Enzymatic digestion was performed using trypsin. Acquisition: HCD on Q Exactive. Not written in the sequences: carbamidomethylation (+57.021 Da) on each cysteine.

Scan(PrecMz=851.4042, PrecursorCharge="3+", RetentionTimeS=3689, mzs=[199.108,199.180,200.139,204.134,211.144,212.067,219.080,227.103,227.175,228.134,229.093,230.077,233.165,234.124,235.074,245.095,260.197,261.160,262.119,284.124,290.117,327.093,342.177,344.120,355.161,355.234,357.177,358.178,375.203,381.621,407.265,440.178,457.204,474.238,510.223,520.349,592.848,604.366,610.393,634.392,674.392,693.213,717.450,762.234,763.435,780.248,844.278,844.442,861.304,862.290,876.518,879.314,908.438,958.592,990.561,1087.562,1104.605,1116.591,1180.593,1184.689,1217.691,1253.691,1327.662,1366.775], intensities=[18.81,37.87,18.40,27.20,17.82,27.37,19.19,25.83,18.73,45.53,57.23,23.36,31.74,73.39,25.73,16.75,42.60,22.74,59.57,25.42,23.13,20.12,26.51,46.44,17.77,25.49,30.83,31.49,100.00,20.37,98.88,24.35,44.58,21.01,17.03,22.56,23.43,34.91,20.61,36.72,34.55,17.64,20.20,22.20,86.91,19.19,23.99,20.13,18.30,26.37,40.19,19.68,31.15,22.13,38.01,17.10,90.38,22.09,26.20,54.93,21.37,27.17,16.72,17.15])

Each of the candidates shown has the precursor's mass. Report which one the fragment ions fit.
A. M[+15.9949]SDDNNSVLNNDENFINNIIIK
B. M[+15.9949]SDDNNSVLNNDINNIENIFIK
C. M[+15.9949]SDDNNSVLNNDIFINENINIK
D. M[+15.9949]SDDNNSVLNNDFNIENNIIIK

Result: B, M[+15.9949]SDDNNSVLNNDINNIENIFIK.

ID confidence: very high, 99%
Fragment assignments: {"204.134": "y3++", "235.074": "b2", "260.197": "y2", "342.177": "int. LNN", "344.120": "int. DNN", "357.177": "int. NIE", "375.203": "int. NIF", "407.265": "y3", "457.204": "int. LNND", "520.349": "y4", "634.392": "y5", "693.213": "b6", "762.234": "b7-H2O", "763.435": "y6", "780.248": "b7", "861.304": "b8-H2O", "862.290": "b8-NH3", "876.518": "y7", "879.314": "b8", "990.561": "y8", "1104.605": "y9", "1217.691": "y10"}
Probable co-eluting peptide: LLQITDTHLFALPEGALLGVSTLK, 3+, precursor 850.82. Ions: b2 227.175, b3 355.234, y6 604.366, y7 717.450, y10 958.592, y12 1184.689, b11 1253.691, b12 1366.775